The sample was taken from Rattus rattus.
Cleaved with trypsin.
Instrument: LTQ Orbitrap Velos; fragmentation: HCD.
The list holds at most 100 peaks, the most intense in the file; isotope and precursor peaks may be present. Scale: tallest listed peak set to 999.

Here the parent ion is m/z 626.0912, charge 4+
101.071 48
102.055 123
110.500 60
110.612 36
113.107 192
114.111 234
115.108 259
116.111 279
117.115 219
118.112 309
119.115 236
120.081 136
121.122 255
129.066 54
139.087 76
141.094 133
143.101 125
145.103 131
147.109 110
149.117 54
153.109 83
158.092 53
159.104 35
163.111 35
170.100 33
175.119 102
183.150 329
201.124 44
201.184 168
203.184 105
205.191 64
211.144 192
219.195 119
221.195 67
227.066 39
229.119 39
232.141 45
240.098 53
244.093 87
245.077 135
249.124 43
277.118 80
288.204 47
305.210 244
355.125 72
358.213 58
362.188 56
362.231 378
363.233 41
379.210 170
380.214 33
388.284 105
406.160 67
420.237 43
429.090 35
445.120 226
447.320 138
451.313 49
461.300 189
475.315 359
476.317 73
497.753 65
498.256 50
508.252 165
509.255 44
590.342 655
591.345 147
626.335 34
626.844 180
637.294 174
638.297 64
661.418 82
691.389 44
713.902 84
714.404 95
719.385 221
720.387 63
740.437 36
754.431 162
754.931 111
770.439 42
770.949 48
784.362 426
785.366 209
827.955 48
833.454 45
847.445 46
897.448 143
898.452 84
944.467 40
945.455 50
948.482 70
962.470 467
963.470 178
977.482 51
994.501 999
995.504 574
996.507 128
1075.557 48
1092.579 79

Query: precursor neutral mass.
2500.336 Da. Working: subtract the proton mass 1.00728 from the m/z, then multiply by 4.

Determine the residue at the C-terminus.
R = arginine.

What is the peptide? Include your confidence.
(itraq8)-GLDEQDLK(itraq8)PLFEEFGR 99%

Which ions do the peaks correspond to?
y1 = 175.12 | y2 = 232.14 | y3 = 379.21 | y4 = 508.25 | y5 = 637.29 | y6 = 784.36 | y7 = 897.45 | y8 = 994.50 | y8(2+) = 497.75 | y9(2+) = 713.90 | y10(2+) = 770.44 | y11(2+) = 827.96 | b1 = 362.23 | b2 = 475.32 | b3 = 590.34 | b4 = 719.39 | b5 = 847.45 | b6 = 962.47 | b7 = 1075.56 | b8(2+) = 754.43 | y1-17 = 158.09 | y3-17 = 362.19 | y8-17 = 977.48 | b6-18 = 944.47 | b6-17 = 945.46 | a2 = 447.32 | a4 = 691.39 | internal PL-28 = 183.15 | internal LD-28 = 201.12 | internal PL = 211.14 | internal DE-18 = 227.07 | internal LD = 229.12 | internal QD = 244.09 | internal DE = 245.08 | internal FE-28 = 249.12 | internal FE = 277.12 | internal PLF = 358.21 | internal FEE = 406.16 | internal DLK(itraq8) = 661.42 | Imm-Q = 101.07 | Imm-E = 102.06 | cleaved tag = 305.21 | reporter = 113.11 | reporter = 114.11 | reporter = 115.11 | reporter = 116.11 | reporter = 117.12 | reporter = 118.11 | reporter = 119.12 | reporter = 121.12 | b1+i = 363.23 | y3+i = 380.21 | b2+i = 476.32 | y8(2+)+i = 498.26 | y4+i = 509.26 | b3+i = 591.35 | y5+i = 638.30 | y9(2+)+i = 714.40 | b4+i = 720.39 | b8(2+)+i = 754.93 | y10(2+)+i = 770.95 | y6+i = 785.37 | y7+i = 898.45 | b6+i = 963.47 | y8+i = 995.50 | y8+2i = 996.51

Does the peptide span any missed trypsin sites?
None were missed.

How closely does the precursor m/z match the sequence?
-2.6 ppm, based on a calculated m/z of 626.0929.

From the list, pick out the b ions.
b1, b2, b3, b4, b5, b6, b7 and b8.

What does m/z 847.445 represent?
m/z 847.445 is b5: the first 5 residues (GLDEQ), charge 1+.